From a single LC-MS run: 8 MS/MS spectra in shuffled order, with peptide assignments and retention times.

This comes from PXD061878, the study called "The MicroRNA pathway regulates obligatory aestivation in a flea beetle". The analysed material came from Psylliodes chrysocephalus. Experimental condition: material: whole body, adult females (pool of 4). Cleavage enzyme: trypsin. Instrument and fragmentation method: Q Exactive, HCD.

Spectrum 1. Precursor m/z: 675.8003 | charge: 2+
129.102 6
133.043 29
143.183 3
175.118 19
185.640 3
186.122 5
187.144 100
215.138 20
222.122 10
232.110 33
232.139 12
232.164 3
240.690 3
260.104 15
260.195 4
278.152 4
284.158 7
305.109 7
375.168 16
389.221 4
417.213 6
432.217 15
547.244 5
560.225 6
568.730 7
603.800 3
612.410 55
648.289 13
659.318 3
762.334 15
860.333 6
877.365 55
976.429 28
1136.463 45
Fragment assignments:
175.118: y1+ +R
232.139: y2+ +G
432.217: y4+ +AE
547.244: y5+ +D
648.289: y6+ +T
762.334: y7+ +N
877.365: y8+ +D
976.429: y9+ +V
1136.463: y10+ +C[+57.0215]
568.730: y10++
215.138: b2+ +TI
375.168: b3+ +C[+57.0215]
860.333: y8-NH3+
560.225: y10-NH3++
187.144: a2+
232.110: int C[+57.0215]V-CO
260.104: int C[+57.0215]V
133.043: immonium C(cam)
Likeliest peptide: TIC[+57.0215]VDNTDAEGR [0.99]
Retention time: 18.9 min

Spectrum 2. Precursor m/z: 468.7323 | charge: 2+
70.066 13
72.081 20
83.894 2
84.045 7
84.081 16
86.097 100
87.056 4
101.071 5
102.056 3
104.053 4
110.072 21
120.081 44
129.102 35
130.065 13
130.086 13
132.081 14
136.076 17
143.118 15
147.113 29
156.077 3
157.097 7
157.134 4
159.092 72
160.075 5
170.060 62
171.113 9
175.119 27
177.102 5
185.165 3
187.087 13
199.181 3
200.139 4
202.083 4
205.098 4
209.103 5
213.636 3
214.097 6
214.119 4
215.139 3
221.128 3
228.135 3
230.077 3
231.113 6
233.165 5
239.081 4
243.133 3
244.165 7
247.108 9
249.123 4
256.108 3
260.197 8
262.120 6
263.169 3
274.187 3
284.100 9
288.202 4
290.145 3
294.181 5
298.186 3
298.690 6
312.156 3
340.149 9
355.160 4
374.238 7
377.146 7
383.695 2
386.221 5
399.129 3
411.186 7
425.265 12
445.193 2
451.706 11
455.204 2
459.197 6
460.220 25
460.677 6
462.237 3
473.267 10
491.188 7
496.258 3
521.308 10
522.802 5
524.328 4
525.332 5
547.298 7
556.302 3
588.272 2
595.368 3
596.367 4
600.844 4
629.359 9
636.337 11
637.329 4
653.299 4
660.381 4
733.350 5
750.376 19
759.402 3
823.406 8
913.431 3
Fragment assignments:
147.113: y1+ +K
260.197: y2+ +I
374.238: y3+ +N
521.308: y4+ +F
636.337: y5+ +D
750.376: y6+ +N
129.102: y1-H2O+
130.086: y1-NH3+
733.350: y6-NH3+
284.100: b2-NH3+
399.129: b3-NH3+
460.220: prec-NH3++
377.146: int NDF
491.188: int NDFN
84.081: immonium K-NH3
86.097: immonium L/I
87.056: immonium N
120.081: immonium F
159.092: immonium W
Likeliest peptide: WNDFNIK [0.99]
Retention time: 32.5 min

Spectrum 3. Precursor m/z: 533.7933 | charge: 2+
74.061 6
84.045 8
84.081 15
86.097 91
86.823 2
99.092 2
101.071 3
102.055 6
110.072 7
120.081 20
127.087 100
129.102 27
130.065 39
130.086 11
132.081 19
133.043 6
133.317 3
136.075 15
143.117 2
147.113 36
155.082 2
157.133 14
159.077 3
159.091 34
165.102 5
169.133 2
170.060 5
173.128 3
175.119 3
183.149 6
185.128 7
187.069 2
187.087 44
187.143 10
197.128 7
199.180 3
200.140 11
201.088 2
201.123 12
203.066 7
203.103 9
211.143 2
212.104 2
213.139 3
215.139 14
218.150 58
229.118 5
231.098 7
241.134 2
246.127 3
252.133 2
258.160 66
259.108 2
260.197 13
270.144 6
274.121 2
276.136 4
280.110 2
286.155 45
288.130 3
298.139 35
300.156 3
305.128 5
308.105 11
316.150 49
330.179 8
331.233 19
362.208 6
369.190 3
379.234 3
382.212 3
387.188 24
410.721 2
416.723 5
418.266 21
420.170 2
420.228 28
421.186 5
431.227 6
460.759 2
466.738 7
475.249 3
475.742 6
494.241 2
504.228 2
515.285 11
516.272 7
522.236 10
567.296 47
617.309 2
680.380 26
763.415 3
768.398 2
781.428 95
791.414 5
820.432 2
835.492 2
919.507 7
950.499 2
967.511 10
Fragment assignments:
147.113: y1+ +K
260.197: y2+ +L
420.228: y3+ +C[+57.0215]
567.296: y4+ +F
680.380: y5+ +I
781.428: y6+ +T
967.511: y7+ +W
286.155: b2+ +VW
129.102: y1-H2O+
130.086: y1-NH3+
763.415: y6-H2O+
382.212: y6-H2O++
475.249: y7-H2O++
475.742: y7-NH3++
369.190: b3-H2O+
258.160: a2+
187.143: int TI-CO
197.128: int TI-H2O
215.139: int TI
246.127: int C[+57.0215]L-CO
274.121: int C[+57.0215]L
280.110: int FC[+57.0215]-CO
308.105: int FC[+57.0215]
362.208: int TIF
522.236: int TIFC[+57.0215]
74.061: immonium T
84.081: immonium K-NH3
86.097: immonium L/I
120.081: immonium F
133.043: immonium C(cam)
159.091: immonium W
Likeliest peptide: VWTIFC[+57.0215]LK [0.99]
Retention time: 63.9 min

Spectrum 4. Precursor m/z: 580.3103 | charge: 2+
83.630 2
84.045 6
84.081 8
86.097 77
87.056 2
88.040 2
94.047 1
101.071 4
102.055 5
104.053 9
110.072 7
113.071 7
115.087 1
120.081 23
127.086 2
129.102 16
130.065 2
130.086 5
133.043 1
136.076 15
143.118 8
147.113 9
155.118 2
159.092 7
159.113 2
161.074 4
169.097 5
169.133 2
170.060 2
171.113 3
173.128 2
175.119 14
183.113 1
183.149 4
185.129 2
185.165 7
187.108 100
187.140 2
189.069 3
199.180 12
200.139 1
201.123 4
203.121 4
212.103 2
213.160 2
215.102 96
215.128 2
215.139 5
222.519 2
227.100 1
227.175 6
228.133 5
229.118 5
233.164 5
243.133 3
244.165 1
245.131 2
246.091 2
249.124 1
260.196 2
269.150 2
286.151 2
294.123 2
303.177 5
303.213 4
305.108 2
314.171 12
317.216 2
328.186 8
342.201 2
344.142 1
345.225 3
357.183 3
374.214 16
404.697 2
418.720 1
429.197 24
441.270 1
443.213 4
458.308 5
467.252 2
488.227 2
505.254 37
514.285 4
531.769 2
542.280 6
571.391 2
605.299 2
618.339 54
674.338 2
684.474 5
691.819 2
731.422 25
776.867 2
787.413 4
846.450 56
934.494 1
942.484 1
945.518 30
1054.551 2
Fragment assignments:
175.119: y1+ +R
303.177: y2+ +Q
374.214: y3+ +A
505.254: y4+ +M
618.339: y5+ +I
731.422: y6+ +I
846.450: y7+ +D
945.518: y8+ +V
215.102: b2+ +DV
314.171: b3+ +V
429.197: b4+ +D
542.280: b5+ +I
286.151: y2-NH3+
488.227: y4-NH3+
514.285: y9-NH3++
88.040: a1+
187.108: a2+
199.180: int II-CO
201.123: int DI-CO
227.175: int II
229.118: int DI
245.131: int IM
328.186: int VDI
342.201: int DII
441.270: int VDII
84.045: immonium Q-NH3
86.097: immonium L/I
101.071: immonium Q
104.053: immonium M
Likeliest peptide: DVVDIIMAQR [0.99]
Retention time: 62.9 min

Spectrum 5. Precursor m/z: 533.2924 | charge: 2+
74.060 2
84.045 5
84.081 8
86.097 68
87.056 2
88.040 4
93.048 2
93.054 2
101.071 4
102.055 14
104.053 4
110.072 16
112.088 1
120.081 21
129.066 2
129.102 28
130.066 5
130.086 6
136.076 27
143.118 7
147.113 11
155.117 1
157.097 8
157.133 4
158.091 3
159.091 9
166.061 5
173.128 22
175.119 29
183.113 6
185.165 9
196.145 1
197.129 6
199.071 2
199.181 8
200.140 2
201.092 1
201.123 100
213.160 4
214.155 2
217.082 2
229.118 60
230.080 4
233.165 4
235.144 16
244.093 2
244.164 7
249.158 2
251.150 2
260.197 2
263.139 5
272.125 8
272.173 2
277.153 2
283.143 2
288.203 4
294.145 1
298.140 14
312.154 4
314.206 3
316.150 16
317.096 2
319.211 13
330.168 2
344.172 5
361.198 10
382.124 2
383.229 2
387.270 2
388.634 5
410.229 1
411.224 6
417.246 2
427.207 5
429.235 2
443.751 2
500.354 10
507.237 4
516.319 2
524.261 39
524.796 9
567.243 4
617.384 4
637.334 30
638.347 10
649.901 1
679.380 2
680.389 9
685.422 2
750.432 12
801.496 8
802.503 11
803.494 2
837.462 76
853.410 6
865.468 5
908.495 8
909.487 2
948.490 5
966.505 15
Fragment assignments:
175.119: y1+ +R
361.198: y2+ +W
524.261: y3+ +Y
750.432: y5+ +LI
837.462: y6+ +S
966.505: y7+ +E
229.118: b2+ +VE
316.150: b3+ +S
429.235: b4+ +L
158.091: y1-NH3+
344.172: y2-NH3+
507.237: y3-NH3+
410.229: y6-H2O++
948.490: y7-H2O+
298.140: b3-H2O+
411.224: b4-H2O+
201.123: a2+
199.071: int ES-H2O
217.082: int ES
249.158: int IY-CO
277.153: int IY
312.154: int ESL-H2O
314.206: int SLI
330.168: int ESL
84.045: immonium E-H2O
86.097: immonium L/I
102.055: immonium E
112.088: immonium R-NH3
136.076: immonium Y
159.091: immonium W
Likeliest peptide: VESLIYWR [0.99]
Retention time: 47.4 min

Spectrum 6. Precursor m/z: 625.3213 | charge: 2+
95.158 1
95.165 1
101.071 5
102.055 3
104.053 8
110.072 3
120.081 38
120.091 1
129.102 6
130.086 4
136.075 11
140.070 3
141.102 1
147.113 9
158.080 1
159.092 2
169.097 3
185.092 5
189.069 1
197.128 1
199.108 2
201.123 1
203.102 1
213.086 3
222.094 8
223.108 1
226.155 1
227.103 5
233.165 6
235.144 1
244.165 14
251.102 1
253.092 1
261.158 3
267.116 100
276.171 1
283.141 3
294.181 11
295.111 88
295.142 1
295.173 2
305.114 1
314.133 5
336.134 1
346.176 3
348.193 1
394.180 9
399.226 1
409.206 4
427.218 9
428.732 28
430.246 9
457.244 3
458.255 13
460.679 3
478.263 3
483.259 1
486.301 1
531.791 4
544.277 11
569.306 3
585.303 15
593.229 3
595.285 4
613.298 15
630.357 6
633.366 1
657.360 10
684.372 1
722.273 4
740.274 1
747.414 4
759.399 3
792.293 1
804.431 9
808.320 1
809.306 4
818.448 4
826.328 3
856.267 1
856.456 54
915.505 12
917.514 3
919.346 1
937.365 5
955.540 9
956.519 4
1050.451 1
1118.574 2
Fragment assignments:
147.113: y1+ +K
244.165: y2+ +P
430.246: y3+ +W
630.357: y5+ +SL
759.399: y6+ +E
856.456: y7+ +P
428.732: y7++
955.540: y8+ +V
478.263: y8++
1118.574: y9+ +Y
295.111: b2+ +MY
394.180: b3+ +V
129.102: y1-H2O+
130.086: y1-NH3+
226.155: y2-H2O+
267.116: a2+
197.128: int VP
199.108: int PE-CO
201.123: int SL
227.103: int PE
314.133: int PES
427.218: int PESL
613.298: int PESLW
102.055: immonium E
104.053: immonium M
136.075: immonium Y
159.092: immonium W
Likeliest peptide: MYVPESLWPK [0.99]
Likely interfering peptide: ETQDHESQLFLSYFK, 3+, precursor 624.63. Ions: y2+ 294.181, y3+ 457.244, y4+ 544.277, y5+ 657.360, y6+ 804.431, y7+ 917.514
Retention time: 55.3 min

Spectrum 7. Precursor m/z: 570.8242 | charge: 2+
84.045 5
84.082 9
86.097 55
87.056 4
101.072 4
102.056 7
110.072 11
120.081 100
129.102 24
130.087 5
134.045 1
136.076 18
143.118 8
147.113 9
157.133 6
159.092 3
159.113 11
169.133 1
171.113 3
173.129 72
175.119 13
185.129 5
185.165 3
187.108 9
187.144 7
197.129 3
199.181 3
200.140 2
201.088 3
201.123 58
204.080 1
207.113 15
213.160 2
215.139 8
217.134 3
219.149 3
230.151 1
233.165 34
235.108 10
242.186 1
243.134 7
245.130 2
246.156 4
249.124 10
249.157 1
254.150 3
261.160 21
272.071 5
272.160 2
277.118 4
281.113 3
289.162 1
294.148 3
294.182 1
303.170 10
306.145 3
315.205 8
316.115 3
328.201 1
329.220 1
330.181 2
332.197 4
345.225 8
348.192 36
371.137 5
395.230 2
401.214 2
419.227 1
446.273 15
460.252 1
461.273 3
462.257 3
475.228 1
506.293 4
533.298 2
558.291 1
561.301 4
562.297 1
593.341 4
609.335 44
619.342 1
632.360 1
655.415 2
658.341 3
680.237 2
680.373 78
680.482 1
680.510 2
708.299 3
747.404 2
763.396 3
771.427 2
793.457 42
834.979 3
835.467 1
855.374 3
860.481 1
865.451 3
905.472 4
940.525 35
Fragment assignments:
175.119: y1+ +R
246.156: y2+ +A
345.225: y3+ +V
446.273: y4+ +T
609.335: y5+ +Y
680.373: y6+ +A
793.457: y7+ +L
940.525: y8+ +F
201.123: b2+ +SL
348.192: b3+ +F
461.273: b4+ +L
328.201: y3-NH3+
462.257: y8-NH3++
330.181: b3-H2O+
173.129: a2+
143.118: int VA-CO
157.133: int LA-CO
171.113: int VA
185.129: int LA
207.113: int AY-CO
233.165: int LF-CO
235.108: int AY
254.150: int TVA-H2O
261.160: int LF
272.160: int TVA
332.197: int FLA
86.097: immonium L/I
120.081: immonium F
136.076: immonium Y
Likeliest peptide: SLFLAYTVAR [0.99]
Retention time: 51.5 min

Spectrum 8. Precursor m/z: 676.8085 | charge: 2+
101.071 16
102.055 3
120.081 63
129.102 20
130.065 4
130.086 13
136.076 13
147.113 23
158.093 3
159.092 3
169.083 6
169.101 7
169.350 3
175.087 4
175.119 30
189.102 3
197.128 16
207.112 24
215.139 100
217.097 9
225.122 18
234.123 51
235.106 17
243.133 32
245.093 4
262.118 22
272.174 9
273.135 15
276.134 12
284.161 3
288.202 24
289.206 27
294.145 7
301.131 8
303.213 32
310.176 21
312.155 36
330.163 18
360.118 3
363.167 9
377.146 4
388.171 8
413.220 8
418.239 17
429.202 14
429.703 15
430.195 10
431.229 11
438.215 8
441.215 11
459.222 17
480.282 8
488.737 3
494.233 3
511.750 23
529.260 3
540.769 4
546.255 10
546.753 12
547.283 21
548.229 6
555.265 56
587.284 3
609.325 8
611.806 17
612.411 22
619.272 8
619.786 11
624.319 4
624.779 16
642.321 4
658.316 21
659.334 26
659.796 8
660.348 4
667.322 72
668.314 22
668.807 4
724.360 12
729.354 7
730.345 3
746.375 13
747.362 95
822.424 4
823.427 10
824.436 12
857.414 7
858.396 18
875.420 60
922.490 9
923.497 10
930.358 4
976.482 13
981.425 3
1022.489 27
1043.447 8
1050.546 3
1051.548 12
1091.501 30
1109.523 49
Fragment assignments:
147.113: y1+ +K
310.176: y2+ +Y
480.282: y4+ +GI
609.325: y5+ +E
746.375: y6+ +H
875.420: y7+ +E
438.215: y7++
976.482: y8+ +T
488.737: y8++
1091.501: y9+ +D
546.255: y9++
619.786: y10++ +F
262.118: b2+ +NF
377.146: b3+ +D
930.358: b8+
1043.447: b9+ +I
129.102: y1-H2O+
130.086: y1-NH3+
729.354: y6-NH3+
857.414: y7-H2O+
858.396: y7-NH3+
429.703: y7-NH3++
245.093: b2-NH3+
360.118: b3-NH3+
234.123: a2+
102.055: immonium E
120.081: immonium F
136.076: immonium Y
546.753: y9++ iso1
Likeliest peptide: NFDTEHEGIYK [0.99]
Likely interfering peptide: ELSFQAEEDRK, 2+, precursor 676.33. Ions: b2+ 243.133, y2+ 303.213, b3+ 330.163, y3+ 418.239, y4+ 547.283, y6+ 747.362, y8+ 1022.489, y9+ 1109.523
Retention time: 20.8 min